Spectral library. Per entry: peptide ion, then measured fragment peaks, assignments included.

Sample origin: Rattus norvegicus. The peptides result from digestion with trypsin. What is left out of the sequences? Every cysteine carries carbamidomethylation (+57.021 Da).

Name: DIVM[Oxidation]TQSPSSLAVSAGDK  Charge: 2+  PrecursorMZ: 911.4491
126.055	30	?
130.086	30	y1-NH3
138.055	46	?
147.113	46	y1
166.086	42	?
178.053	35	?
201.123	83	a2
204.086	39	?
210.025	34	?
229.117	100	b2
247.111	35	int VM[Oxidation]
319.160	45	y3
328.186	62	b3
390.197	37	y4
475.221	21	b4
477.230	86	y5
647.334	33	y7
1031.533	85	y11
1118.561	44	y12
Chance of being right: 0.99

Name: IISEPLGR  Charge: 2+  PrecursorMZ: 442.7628
102.055	6	immonium E
110.071	13	?
112.087	6	immonium R-NH3
114.066	9	?
115.087	5	?
116.071	7	?
120.081	26	?
122.071	10	?
129.102	14	?
130.086	10	?
133.043	5	?
136.075	16	?
147.112	6	?
153.077	5	?
158.092	7	y1-NH3
173.128	4	int IS-CO
175.119	24	y1
183.149	13	int PL-CO
189.087	4	int SE-CO
199.180	81	a2
200.139	6	?
201.123	5	int IS
211.144	11	int PL
215.113	4	y2-NH3
217.081	8	int SE
227.175	14	b2
232.140	6	y2
263.138	9	?
267.124	23	?
279.133	6	?
309.184	7	?
314.134	4	int SEP
327.194	7	?
335.148	5	?
382.245	5	?
424.266	4	y4-H2O
425.249	21	y4-NH3
571.318	5	y5
658.350	100	y6
771.433	16	y7
Chance of being right: 0.99